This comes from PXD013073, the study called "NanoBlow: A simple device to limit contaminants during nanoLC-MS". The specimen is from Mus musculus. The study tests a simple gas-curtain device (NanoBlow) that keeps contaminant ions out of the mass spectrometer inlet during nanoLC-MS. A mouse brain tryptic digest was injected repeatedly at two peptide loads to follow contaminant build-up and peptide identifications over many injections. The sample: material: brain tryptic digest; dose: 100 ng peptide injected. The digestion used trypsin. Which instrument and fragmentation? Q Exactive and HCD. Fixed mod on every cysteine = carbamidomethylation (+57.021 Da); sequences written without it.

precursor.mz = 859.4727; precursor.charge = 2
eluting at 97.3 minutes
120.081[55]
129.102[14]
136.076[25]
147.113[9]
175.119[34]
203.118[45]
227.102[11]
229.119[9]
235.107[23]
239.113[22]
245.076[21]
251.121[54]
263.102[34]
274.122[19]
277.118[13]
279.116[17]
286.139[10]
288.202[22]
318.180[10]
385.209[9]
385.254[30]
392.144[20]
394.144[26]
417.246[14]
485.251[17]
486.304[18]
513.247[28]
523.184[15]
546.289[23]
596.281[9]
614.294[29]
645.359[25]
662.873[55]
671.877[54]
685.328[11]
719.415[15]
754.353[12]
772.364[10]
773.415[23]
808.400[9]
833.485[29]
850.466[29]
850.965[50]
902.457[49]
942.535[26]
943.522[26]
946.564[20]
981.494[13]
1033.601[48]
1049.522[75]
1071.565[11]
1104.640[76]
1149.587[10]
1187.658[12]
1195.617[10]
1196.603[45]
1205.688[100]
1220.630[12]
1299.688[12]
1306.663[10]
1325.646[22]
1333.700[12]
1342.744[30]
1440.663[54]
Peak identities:
m/z 175.119: y_1 +R
m/z 288.202: y_2 +L
m/z 385.254: y_3 +P
m/z 486.304: y_4 +T
m/z 833.485: y_7 +SFL
m/z 417.246: y_7++
m/z 946.564: y_8 +L
m/z 1033.601: y_9 +S
m/z 1104.640: y_10 +A
m/z 1205.688: y_11 +T
m/z 1342.744: y_12 +H
m/z 671.877: y_12++
m/z 263.102: b_2 +DF
m/z 513.247: b_4 +IH
m/z 614.294: b_5 +T
m/z 685.328: b_6 +A
m/z 772.364: b_7 +S
m/z 662.873: y_12-H2O++
m/z 719.415: y_13-H2O++
m/z 596.281: b_5-H2O
m/z 754.353: b_7-H2O
m/z 235.107: a_2
m/z 485.251: a_4
m/z 850.466: parent-H2O++
m/z 239.113: internal-HT
m/z 120.081: imm(F)
m/z 850.965: parent-H2O++ iso1
Hits:
1. DFIHTASLSFLTPLR - almost certain, 99%
Calculated mass: 1716.9199 Da | Share of listed intensity explained: 52% | Bond coverage: 11 of 14 | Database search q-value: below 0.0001 | Taxon: Mus musculus | Order not shown by the fragments: D1-F2, S9-L11
Further peaks fit a co-eluting peptide: FMDEFFEQVEEIR, 2+, precursor 859.89. Ions: b_2 279.116, b_3 394.144, b_4 523.184, y_4 546.289, y_5 645.359, y_6 773.415, y_7 902.457, y_8 1049.522, y_11 1440.663